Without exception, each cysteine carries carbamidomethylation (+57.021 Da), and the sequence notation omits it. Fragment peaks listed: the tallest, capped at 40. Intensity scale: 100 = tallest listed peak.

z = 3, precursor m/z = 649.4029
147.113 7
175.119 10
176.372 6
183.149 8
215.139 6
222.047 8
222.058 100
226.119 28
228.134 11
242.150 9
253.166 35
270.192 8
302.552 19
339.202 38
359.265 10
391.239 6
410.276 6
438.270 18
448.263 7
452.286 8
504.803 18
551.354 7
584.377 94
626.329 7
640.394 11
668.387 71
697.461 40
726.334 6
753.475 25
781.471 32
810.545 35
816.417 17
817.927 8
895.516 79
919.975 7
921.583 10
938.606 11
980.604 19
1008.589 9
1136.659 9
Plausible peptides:
#1 IRPPGFINLQILPQLVK	99%
Modifications: none
Mass error: -0.4 ppm
Intensity explained: 74%
Backbone bonds with an ion: 10 of 16
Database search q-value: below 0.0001
Observed mass: 1945.187 Da
Fragment assignments: 584.377 y5, 895.516 b8, 668.387 b6, 697.461 y6, 339.202 internal LPQ, 253.166 b2-17, 810.545 y7, 781.471 b7, 226.119 internal PQ, 753.475 a7, 438.270 internal PQLV, 504.803 b9^2+, 640.394 a6, 938.606 y8, 228.134 internal IN, 921.583 y8-17, 175.119 b3-18^2+, 359.265 y3, 242.150 internal LQ, 1136.659 b10, 270.192 b2, 452.286 internal QILP, 147.113 y1, 626.329 internal PPGFIN, 448.263 b8^2+, 391.239 b7^2+

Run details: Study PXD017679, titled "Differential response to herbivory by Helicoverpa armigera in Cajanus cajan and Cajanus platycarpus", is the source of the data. The analysed material came from Cajanus cajan. Experimental condition: material: leaf. The peptides come from proteins digested with trypsin. The experiment used Q Exactive HF as its mass spectrometer.